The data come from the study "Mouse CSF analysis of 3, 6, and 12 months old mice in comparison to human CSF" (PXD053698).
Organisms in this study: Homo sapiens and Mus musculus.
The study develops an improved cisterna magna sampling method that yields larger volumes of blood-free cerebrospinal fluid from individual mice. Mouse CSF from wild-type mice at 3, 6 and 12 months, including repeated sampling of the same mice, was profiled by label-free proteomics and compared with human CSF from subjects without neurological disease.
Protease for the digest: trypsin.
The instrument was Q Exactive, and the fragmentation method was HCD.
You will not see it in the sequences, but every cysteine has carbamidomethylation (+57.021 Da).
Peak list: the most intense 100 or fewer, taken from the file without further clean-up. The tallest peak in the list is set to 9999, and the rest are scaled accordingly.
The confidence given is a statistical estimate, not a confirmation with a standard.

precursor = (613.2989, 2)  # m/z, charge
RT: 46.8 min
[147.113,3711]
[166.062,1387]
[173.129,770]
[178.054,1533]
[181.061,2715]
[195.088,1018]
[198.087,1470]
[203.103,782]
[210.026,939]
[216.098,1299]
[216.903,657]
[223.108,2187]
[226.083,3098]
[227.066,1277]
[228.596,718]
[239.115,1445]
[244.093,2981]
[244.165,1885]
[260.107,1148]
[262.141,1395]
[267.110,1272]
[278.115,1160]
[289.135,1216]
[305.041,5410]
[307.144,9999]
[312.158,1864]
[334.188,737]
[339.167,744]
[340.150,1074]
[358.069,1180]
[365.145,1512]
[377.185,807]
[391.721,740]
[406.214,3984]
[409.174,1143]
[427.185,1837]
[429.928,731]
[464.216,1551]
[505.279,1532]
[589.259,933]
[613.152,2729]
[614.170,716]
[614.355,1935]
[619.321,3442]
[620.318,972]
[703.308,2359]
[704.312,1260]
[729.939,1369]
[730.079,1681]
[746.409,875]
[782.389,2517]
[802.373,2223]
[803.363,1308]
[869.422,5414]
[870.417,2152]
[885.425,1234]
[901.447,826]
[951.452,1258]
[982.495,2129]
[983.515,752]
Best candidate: QDISYNVVCK, probability 0.99
Modified residues: only the fixed ones
Chemical formula: C52H84N14O18S
Monoisotopic mass: 1224.5809 Da
Intensity explained: 56%
Bond coverage: 8 of 9
Measured neutral mass: 1224.583 Da
Order taken from the database: Q1-D2
Annotation: 307.144: y(2), 869.422: y(7), 406.214: y(3), 147.113: y(1), 619.321: y(5), 226.083: b(2)-18, 244.093: b(2), 782.389: y(6), 703.308: b(6)-18, 802.373: b(7)-18, 982.495: y(8), 427.185: b(4)-17, 464.216: SYNV internal, 505.279: y(4), 365.145: SYN internal, 803.363: b(7)-17, 216.098: a(2), 227.066: b(2)-17, 704.312: b(6)-18 M+1, 289.135: y(2)-18, 278.115: YN internal, 260.107: VC internal, 340.150: b(3)-17, 589.259: b(5)-18, 901.447: b(8)-18, 377.185: YNV internal, 339.167: b(3)-18